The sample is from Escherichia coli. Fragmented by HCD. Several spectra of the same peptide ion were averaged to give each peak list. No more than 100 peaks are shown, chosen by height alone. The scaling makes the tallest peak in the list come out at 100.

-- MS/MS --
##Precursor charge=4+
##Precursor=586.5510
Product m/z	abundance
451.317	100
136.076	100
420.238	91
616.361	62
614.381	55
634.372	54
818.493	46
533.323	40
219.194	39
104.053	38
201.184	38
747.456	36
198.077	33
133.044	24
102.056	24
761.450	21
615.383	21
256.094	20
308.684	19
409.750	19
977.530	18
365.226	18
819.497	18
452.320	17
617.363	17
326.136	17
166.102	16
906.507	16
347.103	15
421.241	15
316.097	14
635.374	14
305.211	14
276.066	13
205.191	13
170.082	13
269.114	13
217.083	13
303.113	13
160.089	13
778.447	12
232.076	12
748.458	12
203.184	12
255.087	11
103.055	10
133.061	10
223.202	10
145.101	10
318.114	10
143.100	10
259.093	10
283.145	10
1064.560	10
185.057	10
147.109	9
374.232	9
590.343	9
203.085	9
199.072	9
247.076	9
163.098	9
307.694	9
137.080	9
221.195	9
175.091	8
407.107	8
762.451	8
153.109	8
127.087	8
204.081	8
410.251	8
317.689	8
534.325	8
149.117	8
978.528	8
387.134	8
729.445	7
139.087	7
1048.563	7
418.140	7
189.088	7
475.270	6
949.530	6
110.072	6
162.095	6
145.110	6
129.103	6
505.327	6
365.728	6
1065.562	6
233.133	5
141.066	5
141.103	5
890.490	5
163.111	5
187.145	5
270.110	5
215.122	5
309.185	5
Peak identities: 451.32 -> y1 +K[iTRAQ8plex], 614.38 -> y2 +Y, 307.69 -> y2^2, 761.45 -> y3 +F, 890.49 -> y4 +E, 977.53 -> y5 +S, 1048.56 -> y6 +A, 420.24 -> b1 +[iTRAQ8plex]-D, 533.32 -> b2 +I, 634.37 -> b3 +T, 747.46 -> b4 +L, 818.49 -> b5 +A, 949.53 -> b6 +M, 1064.56 -> b7 +D, 616.36 -> b3-18, 729.45 -> b4-18, 505.33 -> a2, 175.09 -> internal AM-28, 189.09 -> internal SE-28, 199.07 -> internal SE-18, 203.09 -> internal AM, 204.08 -> internal C[Carbamidomethyl]A-28, 217.08 -> internal SE, 232.08 -> internal C[Carbamidomethyl]A, 247.08 -> internal MD, 276.07 -> internal DC[Carbamidomethyl], 303.11 -> internal C[Carbamidomethyl]AA, 318.11 -> internal AMD, 347.10 -> internal DC[Carbamidomethyl]A, 407.11 -> internal MDC[Carbamidomethyl], 418.14 -> internal DC[Carbamidomethyl]AA, 102.06 -> E immonium, 104.05 -> M immonium, 133.04 -> C(cam) immonium, 136.08 -> Y immonium, 305.21 -> cleaved tag, 137.08 -> Y immonium+i, 421.24 -> b1+i, 452.32 -> y1+i, 534.33 -> b2+i, 615.38 -> y2+i, 617.36 -> b3-18+i, 635.37 -> b3+i, 748.46 -> b4+i, 762.45 -> y3+i, 819.50 -> b5+i, 978.53 -> y5+i, 1065.56 -> b7+i
Putative IDs:
#1 [iTRAQ8plex]-DITLAMDC[Carbamidomethyl]AASEFYK[iTRAQ8plex] - very strong
PTMs: an iTRAQ 8-plex tag on the N-terminus, carbamidomethylation on C8 and an iTRAQ 8-plex tag on K15; Calculated monoisotopic mass: 2342.1748 Da; Share of listed intensity explained: 64%; Cleavages seen: 13 of 14; Taxon: Escherichia coli; Residues whose order the peaks leave open: C8-A9